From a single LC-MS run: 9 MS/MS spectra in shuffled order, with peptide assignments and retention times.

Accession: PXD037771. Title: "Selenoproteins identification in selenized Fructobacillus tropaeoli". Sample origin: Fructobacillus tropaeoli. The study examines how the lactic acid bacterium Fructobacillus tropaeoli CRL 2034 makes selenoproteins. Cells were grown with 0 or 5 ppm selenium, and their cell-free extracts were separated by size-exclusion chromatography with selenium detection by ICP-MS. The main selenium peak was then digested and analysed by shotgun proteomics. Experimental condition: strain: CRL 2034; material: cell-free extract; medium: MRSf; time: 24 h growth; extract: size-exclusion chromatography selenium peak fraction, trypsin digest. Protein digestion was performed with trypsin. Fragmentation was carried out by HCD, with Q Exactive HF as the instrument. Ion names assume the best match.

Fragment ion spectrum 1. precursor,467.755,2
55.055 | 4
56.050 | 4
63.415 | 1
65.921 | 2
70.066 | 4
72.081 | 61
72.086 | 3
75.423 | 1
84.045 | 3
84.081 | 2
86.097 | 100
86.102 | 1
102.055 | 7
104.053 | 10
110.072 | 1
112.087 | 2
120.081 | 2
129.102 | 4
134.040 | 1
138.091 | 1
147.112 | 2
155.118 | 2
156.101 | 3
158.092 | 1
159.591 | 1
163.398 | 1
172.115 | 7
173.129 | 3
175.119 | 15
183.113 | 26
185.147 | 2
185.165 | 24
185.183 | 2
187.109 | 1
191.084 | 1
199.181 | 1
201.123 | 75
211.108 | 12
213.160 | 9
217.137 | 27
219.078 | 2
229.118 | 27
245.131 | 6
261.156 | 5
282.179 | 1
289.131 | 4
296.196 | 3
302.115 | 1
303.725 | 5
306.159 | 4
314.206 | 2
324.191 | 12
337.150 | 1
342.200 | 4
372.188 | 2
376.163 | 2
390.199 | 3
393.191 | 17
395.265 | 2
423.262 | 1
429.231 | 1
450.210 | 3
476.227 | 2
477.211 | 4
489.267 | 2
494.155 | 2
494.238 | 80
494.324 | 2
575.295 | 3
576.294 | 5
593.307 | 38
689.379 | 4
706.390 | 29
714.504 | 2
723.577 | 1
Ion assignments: y1 at 175.119, y2 at 306.159, y3 at 393.191, y4 at 494.238, y5 at 593.307, y6 at 706.390, b2 at 229.118, b3 at 342.200, y1-17 at 158.092, y2-17 at 289.131, y3-17 at 376.163, y4-18 at 476.227, y4-17 at 477.211, y5-18 at 575.295, b2-18 at 211.108, b3-18 at 324.191, b4-18 at 423.262, a1 at 102.055, a2 at 201.123, a3 at 314.206, int(VL-28) at 185.165, int(SM-28) at 191.084, int(VL) at 213.160, int(SM) at 219.078, imm(V) at 72.081, imm(E-18) at 84.045, imm(L/I) at 86.097, imm(M) at 104.053, imm(R-17) at 112.087
Proposed peptides:
#1 EVLVTSMR (0.99)
Elution time: 37.8 minutes

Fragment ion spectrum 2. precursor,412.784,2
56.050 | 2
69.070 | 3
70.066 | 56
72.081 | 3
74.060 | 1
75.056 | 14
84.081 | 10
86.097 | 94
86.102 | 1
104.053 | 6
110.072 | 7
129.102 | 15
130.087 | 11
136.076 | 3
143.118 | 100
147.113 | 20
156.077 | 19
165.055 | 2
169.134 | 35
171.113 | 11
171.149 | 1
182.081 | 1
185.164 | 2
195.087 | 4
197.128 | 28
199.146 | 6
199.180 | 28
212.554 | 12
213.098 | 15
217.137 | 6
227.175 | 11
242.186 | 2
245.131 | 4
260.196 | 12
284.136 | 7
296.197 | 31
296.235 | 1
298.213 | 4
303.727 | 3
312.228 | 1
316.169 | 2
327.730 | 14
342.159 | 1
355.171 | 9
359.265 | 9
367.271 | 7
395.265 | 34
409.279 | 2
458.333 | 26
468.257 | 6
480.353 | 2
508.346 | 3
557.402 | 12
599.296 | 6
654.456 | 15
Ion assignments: y1 at 147.113, y2 at 260.196, y3 at 359.265, y4 at 458.333, y5 at 557.402, y6 at 654.456, y6^2 at 327.730, b2 at 171.113, y1-18 at 129.102, y1-17 at 130.087, y2-18 at 242.186, a2 at 143.118, int(PV-28) at 169.134, int(PV) at 197.128, int(PVV) at 296.197, int(VVV) at 298.213, int(VVI) at 312.228, int(PVVV) at 395.265, int(IPVV) at 409.279, int(PVVVI) at 508.346, imm(P) at 70.066, imm(V) at 72.081, imm(K-17) at 84.081, imm(L/I) at 86.097
Proposed peptides:
#1 GIPVVVIK (0.99)
Elution time: 47.6 minutes

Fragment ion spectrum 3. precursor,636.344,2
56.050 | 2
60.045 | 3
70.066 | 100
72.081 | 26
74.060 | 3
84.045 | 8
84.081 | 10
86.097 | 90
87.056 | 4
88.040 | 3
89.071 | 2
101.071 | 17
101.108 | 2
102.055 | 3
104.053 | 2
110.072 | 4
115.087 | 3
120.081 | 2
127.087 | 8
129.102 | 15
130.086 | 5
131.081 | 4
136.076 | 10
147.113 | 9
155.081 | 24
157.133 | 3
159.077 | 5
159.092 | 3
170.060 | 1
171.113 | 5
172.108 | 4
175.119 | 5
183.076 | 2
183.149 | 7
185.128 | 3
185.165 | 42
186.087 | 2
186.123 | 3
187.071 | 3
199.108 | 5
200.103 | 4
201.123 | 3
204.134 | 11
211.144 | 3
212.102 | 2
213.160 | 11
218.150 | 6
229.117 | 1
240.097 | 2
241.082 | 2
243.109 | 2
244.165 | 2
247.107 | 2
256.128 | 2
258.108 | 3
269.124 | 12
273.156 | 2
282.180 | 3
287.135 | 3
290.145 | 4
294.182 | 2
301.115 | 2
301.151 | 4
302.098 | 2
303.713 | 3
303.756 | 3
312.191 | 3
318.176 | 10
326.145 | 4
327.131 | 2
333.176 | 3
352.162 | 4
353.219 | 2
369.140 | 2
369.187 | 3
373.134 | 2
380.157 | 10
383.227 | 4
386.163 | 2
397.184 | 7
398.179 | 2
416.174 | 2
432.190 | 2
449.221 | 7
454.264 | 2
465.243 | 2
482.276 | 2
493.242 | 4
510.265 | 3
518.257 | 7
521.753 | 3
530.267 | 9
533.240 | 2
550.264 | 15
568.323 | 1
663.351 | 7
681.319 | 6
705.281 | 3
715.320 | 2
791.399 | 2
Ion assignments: y1 at 147.113, y2 at 204.134, y3 at 318.176, y4 at 449.221, y5 at 550.264, y6 at 663.351, y8 at 791.399, y11^2 at 530.267, b2 at 213.160, y1-18 at 129.102, y1-17 at 130.086, y2-18 at 186.123, y3-17 at 301.151, y4-17 at 432.190, y5-17 at 533.240, y11-17^2 at 521.753, a2 at 185.165, int(PG-28) at 127.087, int(PG) at 155.081, int(AI-28) at 157.133, int(AI) at 185.128, int(NGA) at 243.109, int(PGN) at 269.124, int(PGNG) at 326.145, int(PGNGA) at 397.184, int(PGNGAI) at 510.265, imm(P) at 70.066, imm(V) at 72.081, imm(T) at 74.060, imm(K-17) at 84.081, imm(L/I) at 86.097, imm(N) at 87.056, imm(K) at 101.108, imm(M) at 104.053
Proposed peptides:
#1 LVPGNGAITMNGK (0.99)
Further peaks fit a co-eluting peptide: TPIAAIANDDDR, 2+, precursor 636.32. Ions: y1 at 175.119, b2 at 199.108, y2 at 290.145, b3 at 312.191, b4 at 383.227, b5 at 454.264, y6 at 705.281
Elution time: 37.8 minutes

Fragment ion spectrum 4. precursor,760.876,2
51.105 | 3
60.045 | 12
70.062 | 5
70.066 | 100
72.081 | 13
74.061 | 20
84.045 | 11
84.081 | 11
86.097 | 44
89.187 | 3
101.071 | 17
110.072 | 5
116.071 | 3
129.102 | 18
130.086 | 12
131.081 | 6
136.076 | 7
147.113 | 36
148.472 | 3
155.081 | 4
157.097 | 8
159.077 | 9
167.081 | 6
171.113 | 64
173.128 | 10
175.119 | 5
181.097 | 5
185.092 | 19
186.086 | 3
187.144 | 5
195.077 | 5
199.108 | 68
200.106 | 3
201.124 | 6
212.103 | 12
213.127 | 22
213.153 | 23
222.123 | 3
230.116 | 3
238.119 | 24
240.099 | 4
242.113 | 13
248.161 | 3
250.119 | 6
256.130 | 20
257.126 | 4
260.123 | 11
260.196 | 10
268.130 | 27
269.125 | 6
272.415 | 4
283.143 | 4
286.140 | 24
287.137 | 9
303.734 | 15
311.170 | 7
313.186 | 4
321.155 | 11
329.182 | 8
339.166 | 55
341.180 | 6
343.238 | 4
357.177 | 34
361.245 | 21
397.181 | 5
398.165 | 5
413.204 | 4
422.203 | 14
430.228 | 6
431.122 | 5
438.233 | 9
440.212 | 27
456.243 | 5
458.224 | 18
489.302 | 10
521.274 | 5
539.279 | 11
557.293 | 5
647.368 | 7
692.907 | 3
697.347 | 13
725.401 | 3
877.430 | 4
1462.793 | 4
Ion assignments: y1 at 147.113, y2 at 260.196, y3 at 361.245, y4 at 489.302, y6 at 647.368, y8 at 877.430, b2 at 199.108, b3 at 286.140, b4 at 357.177, b5 at 458.224, b6 at 557.293, y1-18 at 129.102, y1-17 at 130.086, y3-18 at 343.238, b2-18 at 181.097, b3-18 at 268.130, b4-18 at 339.166, b5-18 at 440.212, b6-18 at 539.279, a1 at 74.061, a2 at 171.113, a4 at 329.182, a5 at 430.228, int(SA-28) at 131.081, int(PS-28) at 157.097, int(SA) at 159.077, int(PS-18) at 167.081, int(TV-28) at 173.128, int(PS) at 185.092, int(TV) at 201.124, int(QT-18) at 212.103, int(QT) at 230.116, int(PSA-18) at 238.119, int(SAT-18) at 242.113, int(PSA) at 256.130, int(SAT) at 260.123, int(SAQ-18) at 269.125, int(SAQ) at 287.137, int(PSATV) at 456.243, imm(S) at 60.045, imm(P) at 70.066, imm(V) at 72.081, imm(Q-17) at 84.045, imm(K-17) at 84.081, imm(L/I) at 86.097, imm(Q) at 101.071
Proposed peptides:
#1 TPSATVSDDSAQTIK (0.99)
Elution time: 30.5 minutes

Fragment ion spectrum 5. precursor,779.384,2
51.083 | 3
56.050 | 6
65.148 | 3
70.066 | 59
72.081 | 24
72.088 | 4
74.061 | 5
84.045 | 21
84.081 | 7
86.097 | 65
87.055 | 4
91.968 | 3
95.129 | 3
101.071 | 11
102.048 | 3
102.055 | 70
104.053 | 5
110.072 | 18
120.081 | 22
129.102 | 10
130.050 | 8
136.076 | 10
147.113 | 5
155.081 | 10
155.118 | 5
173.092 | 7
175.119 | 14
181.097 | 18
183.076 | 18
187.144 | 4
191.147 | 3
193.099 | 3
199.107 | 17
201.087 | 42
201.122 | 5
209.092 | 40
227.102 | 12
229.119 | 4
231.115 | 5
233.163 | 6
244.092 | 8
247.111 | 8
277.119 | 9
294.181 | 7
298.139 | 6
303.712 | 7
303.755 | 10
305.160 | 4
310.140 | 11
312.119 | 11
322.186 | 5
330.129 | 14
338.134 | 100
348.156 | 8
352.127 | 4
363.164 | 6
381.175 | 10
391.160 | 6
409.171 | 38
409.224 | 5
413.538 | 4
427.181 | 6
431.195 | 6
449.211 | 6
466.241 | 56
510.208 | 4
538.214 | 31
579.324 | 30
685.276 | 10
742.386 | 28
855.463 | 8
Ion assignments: y1 at 175.119, y2 at 322.186, y4 at 466.241, y5 at 579.324, y6 at 742.386, y7 at 855.463, b2 at 227.102, b4 at 427.181, y2-17 at 305.160, y4-17 at 449.211, b2-18 at 209.092, b3-18 at 338.134, b4-18 at 409.171, b5-18 at 538.214, b6-18 at 685.276, a1 at 102.055, a2 at 199.107, int(EA-28) at 173.092, int(EA-18) at 183.076, int(EA) at 201.087, int(EF) at 277.119, int(PEA) at 298.139, int(EAE-18) at 312.119, int(EAE) at 330.129, int(AEF) at 348.156, imm(P) at 70.066, imm(E-18) at 84.045, imm(L/I) at 86.097, imm(F) at 120.081, imm(Y) at 136.076
Proposed peptides:
#1 EPEAEFLYIGSFR (0.99)
Elution time: 62.5 minutes

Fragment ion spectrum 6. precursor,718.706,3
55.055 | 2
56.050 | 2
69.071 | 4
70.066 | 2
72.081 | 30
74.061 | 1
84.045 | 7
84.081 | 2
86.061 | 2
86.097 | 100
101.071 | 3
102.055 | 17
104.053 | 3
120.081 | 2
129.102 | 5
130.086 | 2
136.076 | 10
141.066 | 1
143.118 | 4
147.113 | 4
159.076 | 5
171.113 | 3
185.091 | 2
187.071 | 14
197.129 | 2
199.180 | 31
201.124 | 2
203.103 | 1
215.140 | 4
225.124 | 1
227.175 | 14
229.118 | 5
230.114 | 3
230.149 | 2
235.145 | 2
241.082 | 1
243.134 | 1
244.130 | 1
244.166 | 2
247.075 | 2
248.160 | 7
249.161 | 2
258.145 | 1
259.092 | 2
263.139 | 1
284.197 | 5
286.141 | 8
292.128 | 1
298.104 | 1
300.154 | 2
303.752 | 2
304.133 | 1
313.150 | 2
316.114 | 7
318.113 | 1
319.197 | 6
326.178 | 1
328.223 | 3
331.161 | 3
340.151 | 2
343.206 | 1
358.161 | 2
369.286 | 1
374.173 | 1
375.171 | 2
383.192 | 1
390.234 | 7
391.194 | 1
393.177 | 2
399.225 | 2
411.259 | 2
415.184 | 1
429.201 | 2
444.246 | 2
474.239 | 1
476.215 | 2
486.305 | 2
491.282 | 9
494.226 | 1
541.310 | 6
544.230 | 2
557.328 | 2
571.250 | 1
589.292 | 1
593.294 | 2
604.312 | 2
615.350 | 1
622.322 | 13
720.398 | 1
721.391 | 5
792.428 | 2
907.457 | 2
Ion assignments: y1 at 147.113, y1^2 at 74.061, y2 at 248.160, y3 at 319.197, y4 at 390.234, y5 at 491.282, y6 at 622.322, y7 at 721.391, y8 at 792.428, y9 at 907.457, b2 at 227.175, b3 at 328.223, b5 at 557.328, b6 at 720.398, y1-18 at 129.102, y1-17 at 130.086, y2-18 at 230.149, y6-18 at 604.312, b4-18 at 411.259, a2 at 199.180, int(AV-28) at 143.118, int(GE-28) at 159.076, int(AV) at 171.113, int(TT-18) at 185.091, int(GE) at 187.071, int(IT-18) at 197.129, int(ID-28) at 201.124, int(TT) at 203.103, int(IT) at 215.140, int(EI-18) at 225.124, int(ID) at 229.118, int(TQ) at 230.114, int(YV-28) at 235.145, int(EE-18) at 241.082, int(EI) at 243.134, int(TAA) at 244.130, int(EE) at 259.092, int(YV) at 263.139, int(VGE) at 286.141, int(QY) at 292.128, int(GEE-18) at 298.104, int(IDA) at 300.154, int(MTA) at 304.133, int(TTQ-18) at 313.150, int(GEE) at 316.114, int(TTQ) at 331.161, int(EID-18) at 340.151, int(EID) at 358.161, int(MTAA) at 375.171, int(QYV) at 391.194, int(TQY) at 393.177, int(IDAV) at 399.225, int(VGEE) at 415.184, int(GEEI) at 429.201, int(ITTQ) at 444.246, int(TTQY) at 494.226, imm(V) at 72.081, imm(E-18) at 84.045, imm(K-17) at 84.081, imm(L/I) at 86.097, imm(Q) at 101.071, imm(E) at 102.055, imm(M) at 104.053, imm(Y) at 136.076
Proposed peptides:
#1 LITTQYVGEEIDAVMTAATK (0.99)
Elution time: 72.8 minutes

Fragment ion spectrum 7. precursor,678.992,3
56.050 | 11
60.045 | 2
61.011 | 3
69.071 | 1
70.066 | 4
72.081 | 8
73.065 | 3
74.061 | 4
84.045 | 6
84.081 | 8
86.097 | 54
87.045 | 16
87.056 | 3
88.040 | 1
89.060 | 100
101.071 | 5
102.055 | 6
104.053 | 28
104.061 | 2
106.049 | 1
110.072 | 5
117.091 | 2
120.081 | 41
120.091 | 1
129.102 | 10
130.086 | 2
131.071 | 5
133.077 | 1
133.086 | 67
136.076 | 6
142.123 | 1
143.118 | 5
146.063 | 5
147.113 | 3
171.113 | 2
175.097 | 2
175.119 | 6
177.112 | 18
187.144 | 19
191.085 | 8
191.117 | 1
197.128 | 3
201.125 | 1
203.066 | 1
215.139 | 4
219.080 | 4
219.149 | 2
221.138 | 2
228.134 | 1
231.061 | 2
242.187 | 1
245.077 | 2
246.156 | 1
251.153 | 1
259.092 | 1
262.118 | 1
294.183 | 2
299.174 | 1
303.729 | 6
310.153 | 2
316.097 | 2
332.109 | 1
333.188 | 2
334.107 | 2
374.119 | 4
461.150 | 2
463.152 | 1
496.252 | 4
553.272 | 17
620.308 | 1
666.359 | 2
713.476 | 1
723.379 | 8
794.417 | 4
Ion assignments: y1 at 175.119, y2 at 246.156, y3 at 333.188, y4 at 496.252, y5 at 553.272, y6 at 666.359, y7 at 723.379, y8 at 794.417, b2 at 219.080, b3 at 334.107, b4 at 463.152, b3-18 at 316.097, a2 at 191.085, int(GLG) at 228.134, int(AGLG) at 299.174, int(SDE) at 332.109, int(DEE) at 374.119, int(SDEE) at 461.150, imm(S) at 60.045, imm(E-18) at 84.045, imm(K-17) at 84.081, imm(L/I) at 86.097, imm(N) at 87.056, imm(D) at 88.040, imm(E) at 102.055, imm(M) at 104.053, imm(F) at 120.081, imm(Y) at 136.076
Proposed peptides:
#1 MSDEEIKNFFAGLGYSAR (0.99)
Elution time: 63.0 minutes

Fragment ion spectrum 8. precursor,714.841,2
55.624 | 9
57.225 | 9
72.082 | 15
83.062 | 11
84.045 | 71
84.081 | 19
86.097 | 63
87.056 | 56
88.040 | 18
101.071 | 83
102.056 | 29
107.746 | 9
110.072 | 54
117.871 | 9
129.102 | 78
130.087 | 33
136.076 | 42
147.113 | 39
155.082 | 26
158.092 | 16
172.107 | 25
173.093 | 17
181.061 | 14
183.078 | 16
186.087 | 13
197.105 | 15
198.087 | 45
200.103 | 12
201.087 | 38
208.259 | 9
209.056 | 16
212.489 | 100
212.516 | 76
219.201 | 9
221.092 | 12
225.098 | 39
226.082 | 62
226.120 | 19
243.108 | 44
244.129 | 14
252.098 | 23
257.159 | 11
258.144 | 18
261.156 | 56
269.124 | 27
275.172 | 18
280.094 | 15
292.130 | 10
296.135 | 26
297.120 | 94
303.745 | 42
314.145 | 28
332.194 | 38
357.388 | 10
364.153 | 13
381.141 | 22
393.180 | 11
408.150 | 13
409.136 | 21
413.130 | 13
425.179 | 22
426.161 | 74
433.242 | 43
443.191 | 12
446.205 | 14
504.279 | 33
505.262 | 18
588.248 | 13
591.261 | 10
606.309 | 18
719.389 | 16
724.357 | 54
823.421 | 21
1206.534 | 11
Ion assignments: y1 at 147.113, y2 at 261.156, y3 at 332.194, y4 at 433.242, y5 at 504.279, y7 at 724.357, y8 at 823.421, b2 at 243.108, b3 at 314.145, b4 at 443.191, y1-18 at 129.102, y1-17 at 130.087, y2-17 at 244.129, b2-18 at 225.098, b2-17 at 226.082, b3-18 at 296.135, b3-17 at 297.120, b4-18 at 425.179, b4-17 at 426.161, b5-18 at 588.248, a1 at 101.071, int(AT-18) at 155.082, int(NA-28) at 158.092, int(AT) at 173.093, int(AE-18) at 183.078, int(NA) at 186.087, int(AE) at 201.087, int(GY) at 221.092, int(GYA) at 292.130, int(AEY) at 364.153, int(GYAT) at 393.180, imm(V) at 72.082, imm(E-18) at 84.045, imm(K-17) at 84.081, imm(N) at 87.056, imm(E) at 102.056, imm(Y) at 136.076
Proposed peptides:
#1 QNAEYVGYATANK (0.99)
Elution time: 32.5 minutes

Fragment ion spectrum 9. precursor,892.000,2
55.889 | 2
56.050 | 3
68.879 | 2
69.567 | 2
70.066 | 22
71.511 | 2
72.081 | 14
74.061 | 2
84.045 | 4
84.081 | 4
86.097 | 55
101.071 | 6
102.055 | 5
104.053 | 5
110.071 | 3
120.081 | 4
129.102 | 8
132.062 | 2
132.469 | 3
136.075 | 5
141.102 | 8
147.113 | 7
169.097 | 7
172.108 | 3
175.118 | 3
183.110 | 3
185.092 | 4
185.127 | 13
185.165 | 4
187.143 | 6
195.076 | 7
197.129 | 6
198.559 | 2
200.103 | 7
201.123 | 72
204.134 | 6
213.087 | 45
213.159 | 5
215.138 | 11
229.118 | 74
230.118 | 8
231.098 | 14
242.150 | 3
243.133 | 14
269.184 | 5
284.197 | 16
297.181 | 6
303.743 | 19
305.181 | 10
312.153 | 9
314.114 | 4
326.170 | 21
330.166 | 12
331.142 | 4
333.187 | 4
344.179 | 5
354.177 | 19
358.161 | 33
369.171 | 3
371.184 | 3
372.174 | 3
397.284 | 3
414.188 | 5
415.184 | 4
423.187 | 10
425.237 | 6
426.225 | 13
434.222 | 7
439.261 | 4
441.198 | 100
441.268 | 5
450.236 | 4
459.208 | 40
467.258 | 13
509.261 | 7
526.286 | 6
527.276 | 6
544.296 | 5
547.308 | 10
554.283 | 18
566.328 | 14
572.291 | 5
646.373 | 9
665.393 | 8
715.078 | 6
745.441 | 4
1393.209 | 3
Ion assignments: y1 at 147.113, y2 at 204.134, y3 at 305.181, y4 at 434.222, y5 at 547.308, y6 at 646.373, y7 at 745.441, b2 at 229.118, b3 at 358.161, b4 at 459.208, b5 at 572.291, y1-18 at 129.102, b4-18 at 441.198, b5-18 at 554.283, a2 at 201.123, a3 at 330.166, a5 at 544.296, int(PA-28) at 141.102, int(PA) at 169.097, int(IV-28) at 185.165, int(TL-28) at 187.143, int(TL-18) at 197.129, int(ET-18) at 213.087, int(IV) at 213.159, int(TL) at 215.138, int(ET) at 231.098, int(QI) at 242.150, int(LE) at 243.133, int(LET-18) at 326.170, int(LET) at 344.179, int(PAGQ) at 354.177, int(VVLE) at 441.268, int(PAGQI) at 467.258, int(PAGQIV) at 566.328, imm(P) at 70.066, imm(V) at 72.081, imm(T) at 74.061, imm(E-18) at 84.045, imm(K-17) at 84.081, imm(L/I) at 86.097, imm(Q) at 101.071, imm(E) at 102.055
Proposed peptides:
#1 DLETLPAGQIVVLETGK (0.99)
Elution time: 62.0 minutes